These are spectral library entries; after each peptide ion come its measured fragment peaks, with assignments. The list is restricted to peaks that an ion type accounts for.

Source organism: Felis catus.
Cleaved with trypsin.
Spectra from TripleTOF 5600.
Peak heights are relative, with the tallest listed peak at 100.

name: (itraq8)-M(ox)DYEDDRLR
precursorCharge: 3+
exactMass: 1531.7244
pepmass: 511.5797
mz: [136.076, 175.120, 288.204, 305.212, 427.270, 444.302, 452.246, 542.313, 559.334, 567.276, 657.324, 666.339, 786.372, 966.459]
intensity: [100, 47, 34, 32, 16, 47, 21, 19, 70, 27, 56, 17, 29, 55]
label: ["Imm-Y", "y1", "y2", "whole tag", "y3-NH3", "y3", "b1", "y4-NH3", "y4", "b2", "y5-NH3", "b3-CH4SO", "y6-NH3", "y7"]
ID confidence: secure

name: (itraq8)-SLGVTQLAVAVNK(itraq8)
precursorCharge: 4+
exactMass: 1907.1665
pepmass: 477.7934
mz: [242.151, 313.186, 343.200, 364.247, 392.246, 451.326, 487.316, 505.328, 548.341, 562.343, 565.351, 633.425, 661.422, 664.420, 718.437, 735.476, 744.460, 762.471, 872.528, 890.527, 1003.617]
intensity: [15, 11, 18, 15, 44, 43, 20, 37, 12, 100, 25, 12, 48, 11, 14, 15, 29, 19, 18, 12, 10]
label: ["internal AVA", "internal QLA", "internal TQL", "a1", "b1", "y1", "b2-H2O", "b2", "y2-NH3", "b3", "y2", "a4", "b4", "y3", "y4-NH3", "y4", "b5-H2O", "b5", "b6-H2O", "b6", "b7"]
ID confidence: secure

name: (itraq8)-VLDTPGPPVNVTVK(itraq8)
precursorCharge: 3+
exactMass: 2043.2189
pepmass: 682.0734
mz: [169.132, 197.125, 294.178, 305.209, 311.170, 376.276, 404.276, 408.223, 451.312, 489.358, 517.357, 550.376, 562.294, 579.355, 632.391, 633.404, 651.427, 705.440, 715.420, 733.432, 750.491, 830.501, 864.546, 869.513, 887.503, 963.599, 984.578, 1060.662, 1081.608, 1180.652, 1294.728]
intensity: [11, 6, 11, 20, 18, 9, 77, 23, 83, 6, 27, 33, 10, 9, 86, 8, 65, 7, 27, 66, 10, 8, 9, 9, 100, 7, 9, 7, 15, 6, 6]
label: ["internal PV-CO", "internal PV", "internal PPV", "whole tag", "internal PVN", "a1", "b1", "internal PPVN", "y1", "a2", "b2", "y2", "internal PGPPVN", "y8(2+)", "b3", "y3-H2O", "y3", "a4", "b4-H2O", "b4", "y4", "b5", "y5", "b6-H2O", "b6", "y6", "b7", "y7", "b8", "b9", "b10"]
ID confidence: secure

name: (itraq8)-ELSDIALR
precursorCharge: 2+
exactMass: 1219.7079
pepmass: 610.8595
mz: [158.093, 175.120, 271.180, 342.216, 359.241, 387.185, 406.261, 434.254, 472.321, 547.334, 587.351, 674.384, 749.388, 787.463, 862.464, 933.514, 1046.587]
intensity: [12, 73, 15, 9, 8, 9, 13, 63, 71, 15, 12, 26, 100, 45, 10, 26, 7]
label: ["y1-NH3", "y1", "y2-NH3", "y3-NH3", "y3", "internal SDIA", "a1", "b1", "y4", "b2", "y5", "y6", "b4", "y7", "b5", "b6", "b7"]
ID confidence: secure